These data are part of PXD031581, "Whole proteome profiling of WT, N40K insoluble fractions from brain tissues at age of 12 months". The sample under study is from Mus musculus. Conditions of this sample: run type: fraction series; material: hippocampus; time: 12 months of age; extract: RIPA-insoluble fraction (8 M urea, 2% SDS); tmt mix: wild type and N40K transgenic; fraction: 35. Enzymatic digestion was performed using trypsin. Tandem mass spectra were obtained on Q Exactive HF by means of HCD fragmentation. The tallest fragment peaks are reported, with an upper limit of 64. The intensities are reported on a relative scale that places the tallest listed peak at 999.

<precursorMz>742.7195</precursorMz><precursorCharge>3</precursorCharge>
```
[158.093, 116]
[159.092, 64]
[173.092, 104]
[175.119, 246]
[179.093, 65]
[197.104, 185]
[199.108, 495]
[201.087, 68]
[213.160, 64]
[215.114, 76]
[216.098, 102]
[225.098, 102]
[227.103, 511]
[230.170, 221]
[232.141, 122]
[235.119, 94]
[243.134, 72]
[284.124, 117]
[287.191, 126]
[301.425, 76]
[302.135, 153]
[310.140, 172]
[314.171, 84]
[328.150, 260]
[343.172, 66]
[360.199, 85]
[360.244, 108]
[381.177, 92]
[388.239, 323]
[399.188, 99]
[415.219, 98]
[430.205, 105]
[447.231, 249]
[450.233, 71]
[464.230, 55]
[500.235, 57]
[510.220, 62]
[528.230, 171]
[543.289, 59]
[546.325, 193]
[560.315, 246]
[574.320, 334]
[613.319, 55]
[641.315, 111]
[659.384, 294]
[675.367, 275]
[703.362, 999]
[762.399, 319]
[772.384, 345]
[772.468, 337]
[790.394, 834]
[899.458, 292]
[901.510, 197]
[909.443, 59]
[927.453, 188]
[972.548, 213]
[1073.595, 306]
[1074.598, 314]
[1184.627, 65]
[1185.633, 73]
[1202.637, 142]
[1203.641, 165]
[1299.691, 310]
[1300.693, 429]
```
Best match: [TMT6plex]-GTWESHPETAELVLSQGR (firm, 99%)
Elemental formula: C94[13C]4H153N26[15N]O32 | Calculated mass: 2225.1279 Da | Share of listed intensity explained: 96% | Backbone bonds with an ion: 17 of 17 | Species: Mus musculus
Peak annotations: 158.093 y1-NH3, 159.092 imm. W, 173.092 int. TA, 175.119 y1, 197.104 int. SH-CO, 199.108 int. PE-CO, 201.087 int. AE, 213.160 int. LV, 215.114 y2-NH3, 216.098 int. SQ, 225.098 int. SH, 227.103 int. PE, 230.170 cleaved tag, 232.141 y2, 235.119 int. HP, 243.134 int. EL, 284.124 int. ETA-H2O, 287.191 b1, 302.135 int. ETA, 310.140 int. PET-H2O, 314.171 int. AEL, 328.150 int. PET, 343.172 y3-NH3, 360.199 y3, 360.244 a2, 388.239 b2, 399.188 int. PETA, 415.219 int. TAEL, 430.205 y4-NH3, 447.231 y4, 464.230 b6++, 528.230 int. PETAE, 543.289 y5-NH3, 546.325 a3, 560.315 y5, 574.320 b3, 641.315 int. PETAEL, 659.384 y6, 675.367 a4, 703.362 b4, 762.399 y14++, 772.384 b5-H2O, 772.468 y7, 790.394 b5, 899.458 a6, 901.510 y8, 909.443 b6-H2O, 927.453 b6, 972.548 y9, 1073.595 y10, 1074.598 y10 isotope, 1184.627 y11-H2O, 1185.633 y11-H2O isotope, 1202.637 y11, 1203.641 y11 isotope, 1299.691 y12, 1300.693 y12 isotope